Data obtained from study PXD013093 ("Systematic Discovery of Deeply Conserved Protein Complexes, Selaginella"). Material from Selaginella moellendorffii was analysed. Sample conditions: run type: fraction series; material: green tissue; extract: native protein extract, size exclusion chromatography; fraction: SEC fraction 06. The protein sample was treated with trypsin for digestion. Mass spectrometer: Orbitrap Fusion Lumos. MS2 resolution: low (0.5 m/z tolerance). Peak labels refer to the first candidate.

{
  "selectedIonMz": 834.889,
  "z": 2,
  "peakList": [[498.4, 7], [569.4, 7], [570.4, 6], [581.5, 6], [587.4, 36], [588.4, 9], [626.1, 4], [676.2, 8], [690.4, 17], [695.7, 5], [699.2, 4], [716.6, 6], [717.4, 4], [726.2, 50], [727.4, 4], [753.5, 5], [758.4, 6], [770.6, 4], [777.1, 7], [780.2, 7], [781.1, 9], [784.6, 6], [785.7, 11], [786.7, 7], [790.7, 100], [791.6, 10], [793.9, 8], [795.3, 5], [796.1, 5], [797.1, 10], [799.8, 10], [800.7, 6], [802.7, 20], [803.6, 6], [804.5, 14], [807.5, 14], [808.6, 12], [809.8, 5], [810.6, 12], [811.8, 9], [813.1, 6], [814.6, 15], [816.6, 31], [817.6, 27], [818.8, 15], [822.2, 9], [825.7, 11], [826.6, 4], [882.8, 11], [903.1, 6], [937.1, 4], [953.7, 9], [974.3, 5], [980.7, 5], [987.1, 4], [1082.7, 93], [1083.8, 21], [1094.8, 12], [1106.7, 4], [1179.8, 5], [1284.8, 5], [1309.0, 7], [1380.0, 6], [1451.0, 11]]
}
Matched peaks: 587.4 y6; 716.6 y7; 1284.8 y13; 785.7 y15++; 581.5 b5; 753.5 b7; 953.7 b9; 1082.7 b10; 1179.8 b11; 726.2 b14++; 790.7 b15++; 569.4 y6-H2O; 588.4 y6 isotope; 1083.8 b10 isotope
Top hit: VERPVGDEAEPEAAEA
Conf.: almost certain
Mods: none; Elemental formula: C69H109N19O29; Calculated mass: 1667.7639 Da; Matched intensity: 45%; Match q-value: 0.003; Neutral mass: 1667.763 Da; Termini: one end was not made by the enzyme; Residues whose order the peaks leave open: E2-R3, P4-V5, G6-D7, E8-A9, E12-A14